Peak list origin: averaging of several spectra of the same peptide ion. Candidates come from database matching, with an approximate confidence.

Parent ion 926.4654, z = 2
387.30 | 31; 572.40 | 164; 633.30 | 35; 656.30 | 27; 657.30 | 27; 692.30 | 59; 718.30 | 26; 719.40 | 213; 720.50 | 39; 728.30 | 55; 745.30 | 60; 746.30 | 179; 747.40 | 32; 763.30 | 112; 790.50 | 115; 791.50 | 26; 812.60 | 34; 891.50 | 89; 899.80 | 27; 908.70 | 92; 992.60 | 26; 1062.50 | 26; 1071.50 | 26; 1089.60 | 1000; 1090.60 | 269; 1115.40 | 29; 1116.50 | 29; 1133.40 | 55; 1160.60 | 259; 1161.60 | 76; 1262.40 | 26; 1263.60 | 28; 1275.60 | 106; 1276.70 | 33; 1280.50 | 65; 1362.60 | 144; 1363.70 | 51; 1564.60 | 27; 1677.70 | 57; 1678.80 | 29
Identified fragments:
387.30 y3 +VLR
572.40 y5 +GQ
719.40 y6 +F
790.50 y7 +A
891.50 y8 +T
992.60 y9 +T
1089.60 y10 +P
1160.60 y11 +A
1275.60 y12 +D
1362.60 y13 +S
812.60 y15(2+) +NF
692.30 b6
763.30 b7 +A
1062.50 b10 +PTT
1133.40 b11 +A
1280.50 b12 +F
1564.60 b15 +GQV
1677.70 b16 +L
1071.50 y10-18
745.30 b7-18
746.30 b7-17
1115.40 b11-18
1116.50 b11-17
1262.40 b12-18
1263.60 b12-17
720.50 y6 iso1
747.40 b7-17 iso1
791.50 y7 iso1
1090.60 y10 iso1
1161.60 y11 iso1
1276.70 y12 iso1
1363.70 y13 iso1
1678.80 b16 iso1
Likeliest peptide: IDNFSDAPTTAFGQVLR
Posterior probability: 99%
Bonds covered: 13 of 16
Source protein: Nucleolar protein 56 (nop56, O94514)
Position in protein: 385-401

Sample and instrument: Sample from Schizosaccharomyces pombe. Spectra were acquired by CID fragmentation. Low-resolution MS/MS; allow 0.5 m/z on fragment masses.